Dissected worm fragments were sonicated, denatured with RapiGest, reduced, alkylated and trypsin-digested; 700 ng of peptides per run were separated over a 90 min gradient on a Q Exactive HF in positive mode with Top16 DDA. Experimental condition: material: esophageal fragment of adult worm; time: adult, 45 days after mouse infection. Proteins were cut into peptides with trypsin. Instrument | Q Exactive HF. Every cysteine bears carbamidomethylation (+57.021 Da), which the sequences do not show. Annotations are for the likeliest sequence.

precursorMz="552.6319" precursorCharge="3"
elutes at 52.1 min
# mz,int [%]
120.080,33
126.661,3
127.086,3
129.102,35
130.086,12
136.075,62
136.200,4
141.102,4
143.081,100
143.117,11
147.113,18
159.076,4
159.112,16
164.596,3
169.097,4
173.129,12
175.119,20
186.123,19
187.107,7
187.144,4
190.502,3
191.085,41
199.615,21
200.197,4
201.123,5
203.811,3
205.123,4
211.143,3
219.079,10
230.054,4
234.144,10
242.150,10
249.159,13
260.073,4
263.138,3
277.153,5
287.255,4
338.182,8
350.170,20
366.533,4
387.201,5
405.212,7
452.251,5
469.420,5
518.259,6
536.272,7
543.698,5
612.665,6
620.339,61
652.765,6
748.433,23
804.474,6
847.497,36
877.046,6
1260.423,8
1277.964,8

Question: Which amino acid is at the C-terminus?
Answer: The residue is lysine (K).

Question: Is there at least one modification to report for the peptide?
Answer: None.

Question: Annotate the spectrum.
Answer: {"136.075": "Y immonium", "620.339": "y6", "191.085": "a2", "847.497": "y8", "129.102": "y1-H2O", "120.080": "F immonium", "748.433": "y7", "350.170": "SVY internal", "147.113": "y1", "159.112": "SV-CO internal", "249.159": "YL-CO internal", "130.086": "y1-NH3", "219.079": "b2", "234.144": "y2", "242.150": "LQ internal", "187.107": "SV internal", "405.212": "YLQ internal", "452.251": "y4", "277.153": "YL internal", "387.201": "PAFA internal", "169.097": "PA internal", "141.102": "PA-CO internal", "159.076": "AS internal", "263.138": "VY internal"}

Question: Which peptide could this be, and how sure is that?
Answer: SMSVYLQVKPAFASK
Confidence: secure

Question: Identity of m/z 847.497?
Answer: The annotation at m/z 847.497 is y8, which stands for the last 8 residues (VKPAFASK), charge 1+.